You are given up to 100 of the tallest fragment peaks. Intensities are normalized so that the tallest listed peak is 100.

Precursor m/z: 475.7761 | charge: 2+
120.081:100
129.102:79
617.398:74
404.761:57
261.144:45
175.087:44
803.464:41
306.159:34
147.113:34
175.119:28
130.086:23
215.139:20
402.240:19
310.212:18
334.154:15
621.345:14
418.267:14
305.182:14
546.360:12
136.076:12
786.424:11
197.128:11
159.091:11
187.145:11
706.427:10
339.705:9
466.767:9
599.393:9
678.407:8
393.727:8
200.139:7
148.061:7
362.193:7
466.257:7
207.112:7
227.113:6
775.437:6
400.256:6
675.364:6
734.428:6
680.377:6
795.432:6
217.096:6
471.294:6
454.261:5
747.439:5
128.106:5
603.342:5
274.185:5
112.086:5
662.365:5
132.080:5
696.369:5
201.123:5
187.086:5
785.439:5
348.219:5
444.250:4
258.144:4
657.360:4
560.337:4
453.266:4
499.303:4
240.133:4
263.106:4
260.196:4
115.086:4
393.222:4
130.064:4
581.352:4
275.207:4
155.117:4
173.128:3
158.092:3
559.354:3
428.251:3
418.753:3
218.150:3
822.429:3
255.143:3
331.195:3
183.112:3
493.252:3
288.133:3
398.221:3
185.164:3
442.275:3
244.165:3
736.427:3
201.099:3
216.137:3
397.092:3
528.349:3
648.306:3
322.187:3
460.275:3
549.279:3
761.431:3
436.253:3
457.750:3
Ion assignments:
120.081 → immonium F
129.102 → y1-H2O
130.086 → y1-NH3
147.113 → y1
159.091 → immonium W
200.139 → y2-H2O
201.123 → y2-NH3
218.150 → y2
258.144 → b4-H2O++
305.182 → y3
306.159 → a2
334.154 → b2
393.727 → y7-NH3++
400.256 → y4-H2O
402.240 → y7++
418.267 → y4
466.767 → p-H2O++
499.303 → WAKL internal
528.349 → y5-H2O
546.360 → y5
599.393 → y6-H2O
617.398 → y6
786.424 → b7-H2O
Possible sequences:
#1 FWAKLSAK, probability 99%
Mods: none | Calculated mass: 949.5385 Da | Precursor error: -0.9 ppm | Intensity explained: 46% | Measured neutral mass: 949.538 Da

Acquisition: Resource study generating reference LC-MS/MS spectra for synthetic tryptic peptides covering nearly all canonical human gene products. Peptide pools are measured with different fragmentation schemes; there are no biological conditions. Sample details: run type: standard. Fragmentation = HCD. Sample: chemically synthesised peptides.